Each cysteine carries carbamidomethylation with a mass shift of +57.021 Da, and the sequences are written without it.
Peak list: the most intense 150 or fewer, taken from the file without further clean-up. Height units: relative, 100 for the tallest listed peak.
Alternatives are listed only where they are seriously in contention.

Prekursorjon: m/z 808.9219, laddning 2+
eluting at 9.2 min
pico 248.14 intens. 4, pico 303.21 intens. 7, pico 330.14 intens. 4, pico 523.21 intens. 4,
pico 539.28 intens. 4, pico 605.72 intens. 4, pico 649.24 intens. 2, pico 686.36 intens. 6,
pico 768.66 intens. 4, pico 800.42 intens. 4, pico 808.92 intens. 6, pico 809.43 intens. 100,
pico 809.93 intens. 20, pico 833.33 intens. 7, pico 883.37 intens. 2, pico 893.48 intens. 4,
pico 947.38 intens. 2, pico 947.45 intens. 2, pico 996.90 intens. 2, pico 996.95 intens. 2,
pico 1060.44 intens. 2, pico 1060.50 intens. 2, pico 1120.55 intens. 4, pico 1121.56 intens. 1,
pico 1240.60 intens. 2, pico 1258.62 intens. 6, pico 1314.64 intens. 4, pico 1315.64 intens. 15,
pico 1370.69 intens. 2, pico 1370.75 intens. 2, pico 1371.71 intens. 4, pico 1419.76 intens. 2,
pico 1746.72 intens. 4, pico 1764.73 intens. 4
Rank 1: FVIHGDKIDSSDKR
ID confidence: uncertain, 60%
Observed mass: 1615.829 Da
Annotation: 303.21 y2 | 800.42 p-NH3²⁺ | 808.92 p²⁺ | 893.48 b8-NH3 | 1120.55 y10 | 1121.56 y10 M+1 | 1240.60 y11-NH3 | 1314.64 b12 | 1370.69 y12

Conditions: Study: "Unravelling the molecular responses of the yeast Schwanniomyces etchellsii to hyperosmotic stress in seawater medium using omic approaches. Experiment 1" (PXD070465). The sample: organism: Schwanniomyces etchellsii; strain: CECT 11406; material: yeast cells. The digest was prepared with trypsin. Data acquired on TripleTOF 6600+.